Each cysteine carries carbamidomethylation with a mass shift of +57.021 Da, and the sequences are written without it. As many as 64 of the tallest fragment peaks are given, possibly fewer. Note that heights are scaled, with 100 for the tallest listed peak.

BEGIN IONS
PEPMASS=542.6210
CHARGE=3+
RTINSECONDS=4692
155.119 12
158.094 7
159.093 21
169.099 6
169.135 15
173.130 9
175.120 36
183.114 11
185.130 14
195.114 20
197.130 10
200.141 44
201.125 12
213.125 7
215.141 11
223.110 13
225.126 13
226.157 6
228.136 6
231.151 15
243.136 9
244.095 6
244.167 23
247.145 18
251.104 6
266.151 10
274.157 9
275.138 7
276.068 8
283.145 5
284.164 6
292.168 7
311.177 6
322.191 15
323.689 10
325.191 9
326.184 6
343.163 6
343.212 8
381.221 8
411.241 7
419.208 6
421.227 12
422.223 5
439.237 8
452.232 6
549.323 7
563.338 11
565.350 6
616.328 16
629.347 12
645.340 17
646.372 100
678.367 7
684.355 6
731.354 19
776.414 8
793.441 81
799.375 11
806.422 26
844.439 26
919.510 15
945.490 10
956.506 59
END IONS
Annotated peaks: [(175.120, "y1 +R"), (563.338, "y4 +FQI"), (678.367, "y5 +D"), (806.422, "y6 +Q"), (919.510, "y7 +I"), (228.136, "b2 +NI"), (158.094, "y1-17"), (200.141, "a2")]
Leading candidate: NIVENHIQDFQIR
Certainty: 99%
PTMs: none; Calculated mass: 1624.8322 Da; Precursor mass error: +5.5 ppm; Intensity explained: 16%; From protein: Dolichyl-diphosphooligosaccharide--protein glycosyltransferase subunit 1 (A0A8R1WP08); Residues: 413-425; Residues the ladder does not order: N1-I2, V3-H6, F10-I12
Probably co-isolated: KYFPLNFR (2+, m/z 542.80): b2 292.168, y2 322.191, b3 439.237, y4 549.323, y5 646.372, y6 793.441, y7 956.506

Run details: The biological source of the sample is Bombyx mori. Sample conditions: material: whole animal; time: egg, freshly laid (white); stage: egg. Enzyme: trypsin. Run on Orbitrap Exploris 480, fragmented with HCD.